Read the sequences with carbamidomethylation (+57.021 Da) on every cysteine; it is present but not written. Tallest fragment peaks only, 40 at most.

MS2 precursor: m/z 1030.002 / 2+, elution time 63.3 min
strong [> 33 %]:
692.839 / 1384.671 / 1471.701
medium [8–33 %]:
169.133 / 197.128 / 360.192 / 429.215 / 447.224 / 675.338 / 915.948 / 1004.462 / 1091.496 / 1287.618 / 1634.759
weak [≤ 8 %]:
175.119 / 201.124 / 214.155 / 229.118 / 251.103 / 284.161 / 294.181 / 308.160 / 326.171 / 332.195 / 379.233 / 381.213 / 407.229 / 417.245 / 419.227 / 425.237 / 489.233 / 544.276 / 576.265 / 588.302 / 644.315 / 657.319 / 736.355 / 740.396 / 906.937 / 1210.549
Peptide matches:
1. EVPVYSPPVSPSSGGSDLER (very high)
Calculated monoisotopic mass: 2057.9906 Da; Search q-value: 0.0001; Source protein: Uncharacterized protein (GL50803_006464, A8B467); Observed mass: 2057.989 Da; Order not fixed by the main ion series: E1-V2, P8-V9, P11-D17, L18-E19
Fragment assignments: y14 2+ 692.839, y14 1384.671, y15 1471.701, internal VP 197.128, y10 1004.462, internal VP-CO 169.133, internal PVYS 447.224, y16 1634.759, y13 1287.618, internal PVY 360.192, y11 1091.496, y18 2+ 915.948, b6 675.338, b4-H2O 407.229, b2 229.118, a2 201.124, internal SPPV 381.213, y1 175.119, b3-H2O 308.160, b3 326.171, b5 588.302, y3 417.245, y15 2+ 736.355, internal PVYSP 544.276, internal PPV 294.181, b6-H2O 657.319, internal PVS 284.161, b4 425.237, internal YS 251.103, y18-H2O 2+ 906.937, y13 2+ 644.315

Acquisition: Sample source (organism): Giardia lamblia ATCC 50803. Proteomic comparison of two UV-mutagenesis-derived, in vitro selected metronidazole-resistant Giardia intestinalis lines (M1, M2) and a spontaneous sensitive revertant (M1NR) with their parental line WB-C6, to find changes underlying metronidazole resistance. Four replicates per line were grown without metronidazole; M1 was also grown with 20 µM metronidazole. Sample conditions: material: trophozoite cells; medium: TYI-S-33; strain: WB-C6; genotype: parental, metronidazole sensitive. Enzymatic digestion was performed using trypsin. Instrument and fragmentation method: Q Exactive Plus, HCD.